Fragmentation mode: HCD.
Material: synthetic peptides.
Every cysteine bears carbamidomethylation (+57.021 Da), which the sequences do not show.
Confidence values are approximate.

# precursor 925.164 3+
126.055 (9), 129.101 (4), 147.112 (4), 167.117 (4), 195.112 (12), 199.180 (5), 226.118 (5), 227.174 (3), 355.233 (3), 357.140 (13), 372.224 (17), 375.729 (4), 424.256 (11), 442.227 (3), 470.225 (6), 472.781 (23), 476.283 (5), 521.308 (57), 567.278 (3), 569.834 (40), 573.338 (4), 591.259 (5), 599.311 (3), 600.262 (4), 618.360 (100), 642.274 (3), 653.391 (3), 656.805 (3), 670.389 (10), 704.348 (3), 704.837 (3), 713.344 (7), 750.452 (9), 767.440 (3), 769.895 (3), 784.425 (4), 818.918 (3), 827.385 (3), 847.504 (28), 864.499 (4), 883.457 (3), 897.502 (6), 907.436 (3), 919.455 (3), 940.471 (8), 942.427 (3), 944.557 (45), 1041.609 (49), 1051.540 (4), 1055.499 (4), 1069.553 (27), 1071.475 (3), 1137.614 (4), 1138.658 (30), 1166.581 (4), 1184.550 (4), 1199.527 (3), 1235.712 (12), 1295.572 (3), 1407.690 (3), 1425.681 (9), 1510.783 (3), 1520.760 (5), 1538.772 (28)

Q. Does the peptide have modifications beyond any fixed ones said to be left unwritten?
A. The answer is no.

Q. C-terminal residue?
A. K = lysine.

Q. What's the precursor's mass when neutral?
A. 2772.470 Da, calculated as (m/z − 1.00728) × 3.

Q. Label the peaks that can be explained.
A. y1 = 147.112, y3 = 372.224, y6 = 653.391, y7 = 750.452, y7^2+ = 375.729, y8 = 847.504, y8^2+ = 424.256, y9 = 944.557, y9^2+ = 472.781, y10 = 1041.609, y10^2+ = 521.308, y11 = 1138.658, y11^2+ = 569.834, y12 = 1235.712, y12^2+ = 618.360, b2 = 227.174, b3 = 355.233, b7 = 784.425, b8 = 897.502, b10 = 1069.553, b14 = 1425.681, b14^2+ = 713.344, b15 = 1538.772, b15^2+ = 769.895, y1-H2O = 129.101, b10-H2O = 1051.540, b14-H2O^2+ = 704.348, b14-NH3^2+ = 704.837, b15-H2O = 1520.760, a2 = 199.180, a15 = 1510.783, internal PP-CO = 167.117, internal PP = 195.112, internal PQ = 226.118, internal DPGS = 357.140, internal PGSDL = 470.225, internal PGSDLP = 567.278, internal PPPPLA = 573.338

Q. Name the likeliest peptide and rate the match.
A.
- LLQEDGKLGDPGSDLPPPPPPPLAPQK	0.99

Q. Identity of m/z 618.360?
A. m/z 618.360 is y12^2+: the last 12 residues (PPPPPPPLAPQK), charge 2+.

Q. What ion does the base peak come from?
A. The signal at m/z 618.360 corresponds to y12^2+, namely the last 12 residues (PPPPPPPLAPQK), charge 2+.